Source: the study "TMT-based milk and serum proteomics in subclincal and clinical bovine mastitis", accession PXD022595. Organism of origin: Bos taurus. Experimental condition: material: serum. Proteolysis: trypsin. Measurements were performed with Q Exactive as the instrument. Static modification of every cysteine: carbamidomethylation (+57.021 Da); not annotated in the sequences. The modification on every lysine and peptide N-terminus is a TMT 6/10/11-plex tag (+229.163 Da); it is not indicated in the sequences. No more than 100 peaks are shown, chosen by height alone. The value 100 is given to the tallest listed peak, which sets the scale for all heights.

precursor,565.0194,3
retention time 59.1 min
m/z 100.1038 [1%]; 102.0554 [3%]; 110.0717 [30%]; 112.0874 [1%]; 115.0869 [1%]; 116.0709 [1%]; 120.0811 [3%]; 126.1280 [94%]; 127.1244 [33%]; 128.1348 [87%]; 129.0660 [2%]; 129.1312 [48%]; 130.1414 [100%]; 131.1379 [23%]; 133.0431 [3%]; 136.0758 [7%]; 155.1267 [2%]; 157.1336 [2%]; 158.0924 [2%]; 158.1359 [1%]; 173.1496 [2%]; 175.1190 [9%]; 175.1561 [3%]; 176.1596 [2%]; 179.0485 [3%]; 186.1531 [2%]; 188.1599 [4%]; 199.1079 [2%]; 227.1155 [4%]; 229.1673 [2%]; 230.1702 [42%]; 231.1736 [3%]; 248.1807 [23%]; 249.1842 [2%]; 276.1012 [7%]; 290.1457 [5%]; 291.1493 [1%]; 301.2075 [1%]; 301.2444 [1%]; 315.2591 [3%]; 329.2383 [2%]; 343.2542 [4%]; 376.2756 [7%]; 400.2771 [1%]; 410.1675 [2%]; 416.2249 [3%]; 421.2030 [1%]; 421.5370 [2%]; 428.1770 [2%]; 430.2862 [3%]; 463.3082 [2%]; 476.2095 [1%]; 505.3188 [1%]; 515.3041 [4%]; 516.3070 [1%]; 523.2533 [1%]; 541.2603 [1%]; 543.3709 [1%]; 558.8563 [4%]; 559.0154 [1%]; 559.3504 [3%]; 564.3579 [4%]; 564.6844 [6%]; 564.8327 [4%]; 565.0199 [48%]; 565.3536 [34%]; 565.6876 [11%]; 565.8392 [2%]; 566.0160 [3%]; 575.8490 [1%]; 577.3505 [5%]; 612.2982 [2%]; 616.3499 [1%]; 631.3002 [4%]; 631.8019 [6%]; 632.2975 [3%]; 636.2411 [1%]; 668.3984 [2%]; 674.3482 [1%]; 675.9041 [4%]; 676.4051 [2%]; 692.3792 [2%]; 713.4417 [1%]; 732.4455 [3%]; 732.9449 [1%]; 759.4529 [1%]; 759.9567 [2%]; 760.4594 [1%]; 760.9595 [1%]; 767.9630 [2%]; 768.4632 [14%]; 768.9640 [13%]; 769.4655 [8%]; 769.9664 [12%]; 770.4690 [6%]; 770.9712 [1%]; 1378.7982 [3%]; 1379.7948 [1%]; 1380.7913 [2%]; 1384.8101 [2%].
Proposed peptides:
- LSITKDNSK: 90%
Mass error: -1.6 ppm
Intensity explained: 68%
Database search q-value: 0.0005
Precursor neutral mass: 1692.036 Da
Stretches of unproven order: T4-K5
Peak assignments: reporter = 126.1280 | reporter = 127.1244 | reporter = 128.1348 | reporter = 129.1312 | reporter = 130.1414 | reporter = 131.1379 | cleaved tag = 230.1702 | cleaved tag isotope = 231.1736 | a1+ = 315.2591 | b1+ = 343.2542 | y1+ = 376.2756 | b2+ = 430.2862 | y2+ = 463.3082 | b3+ = 543.3709 | b6++ = 558.8563 | p-H2O+++ = 559.0154 | p-NH3+++ = 559.3504 | p+++ = 565.0199 | p+++ isotope = 565.3536 | p+++ 2nd isotope = 565.6876 | y6++ = 575.8490 | y3+ = 577.3505 | y8++ = 675.9041 | y8++ isotope = 676.4051 | y4+ = 692.3792